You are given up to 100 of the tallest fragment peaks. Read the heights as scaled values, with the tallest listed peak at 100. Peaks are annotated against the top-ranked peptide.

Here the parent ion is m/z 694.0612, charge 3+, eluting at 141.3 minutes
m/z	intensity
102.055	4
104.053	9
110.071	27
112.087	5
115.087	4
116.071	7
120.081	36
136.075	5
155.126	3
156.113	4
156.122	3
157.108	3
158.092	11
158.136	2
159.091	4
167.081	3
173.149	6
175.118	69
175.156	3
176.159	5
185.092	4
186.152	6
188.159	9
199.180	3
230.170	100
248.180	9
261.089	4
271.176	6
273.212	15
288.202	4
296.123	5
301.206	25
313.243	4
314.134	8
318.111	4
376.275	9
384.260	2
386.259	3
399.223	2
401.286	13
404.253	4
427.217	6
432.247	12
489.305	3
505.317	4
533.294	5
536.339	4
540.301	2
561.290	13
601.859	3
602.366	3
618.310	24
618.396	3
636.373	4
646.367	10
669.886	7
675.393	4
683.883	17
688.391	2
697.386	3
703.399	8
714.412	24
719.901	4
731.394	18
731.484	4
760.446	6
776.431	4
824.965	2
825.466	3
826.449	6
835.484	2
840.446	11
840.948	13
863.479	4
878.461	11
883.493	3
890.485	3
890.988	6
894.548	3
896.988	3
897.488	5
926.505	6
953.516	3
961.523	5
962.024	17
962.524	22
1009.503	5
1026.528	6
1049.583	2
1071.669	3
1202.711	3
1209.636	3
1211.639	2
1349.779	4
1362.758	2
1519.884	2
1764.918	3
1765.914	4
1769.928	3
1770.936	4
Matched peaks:
175.118,y1
288.202,y2
401.286,y3
714.412,y6
1071.669,y7
536.339,y7²⁺
1202.711,y8
601.859,y8²⁺
1349.779,y9
675.393,y9²⁺
1519.884,y11
760.446,y11²⁺
824.965,y12²⁺
890.485,y13²⁺
301.206,b1
432.247,b2
561.290,b3
618.310,b4
731.394,b5
878.461,b6
1009.503,b7
683.883,b8²⁺
840.446,b11²⁺
896.988,b12²⁺
157.108,y1-H2O
158.092,y1-NH3
271.176,y2-NH3
384.260,y3-NH3
697.386,y6-NH3
273.212,a1
404.253,a2
533.294,a3
703.399,a5
688.391,precursor-NH3³⁺
167.081,int. PS-H2O
185.092,int. PS
261.089,int. ME
296.123,int. PSE-H2O
314.134,int. PSE
318.111,int. MEG
427.217,int. PSEL
489.305,int. MK(+229.16)
540.301,int. PSELL
636.373,int. FMK(+229.16)
102.055,imm. E
104.053,imm. M
112.087,imm. R-NH3
120.081,imm. F
230.170,cleaved tag
602.366,y8²⁺ 13C
825.466,y12²⁺ 13C
840.948,b11²⁺ 13C
890.988,y13²⁺ 13C
897.488,b12²⁺ 13C
Hits:
1) (+229.16)-AMEGIFMK(+229.16)PSELLR, confident, 99%
Modified residues: a TMT 6/10/11-plex tag on the N-terminus and a TMT 6/10/11-plex tag on K8
Chemical formula: C88[13C]8H160N20[15N]2O24S2
Calculated monoisotopic mass: 2079.1626 Da
Precursor error: -0.4 ppm
Explained intensity: 69%
Bonds covered: 11 of 13
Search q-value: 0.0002
Organism: Mus musculus
Precursor neutral mass: 2079.162 Da
Stretches of unproven order: P9-E11

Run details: The sample derives from Mus musculus. Sample details: material: primary lung fibroblasts; tmt channels: control, hypoosmotic, hyperosmotic, low temperature, high temperature (duplicates) mixed in one run. Enzymatic digestion was performed using trypsin. Tandem mass spectra were obtained on Q Exactive by means of HCD fragmentation.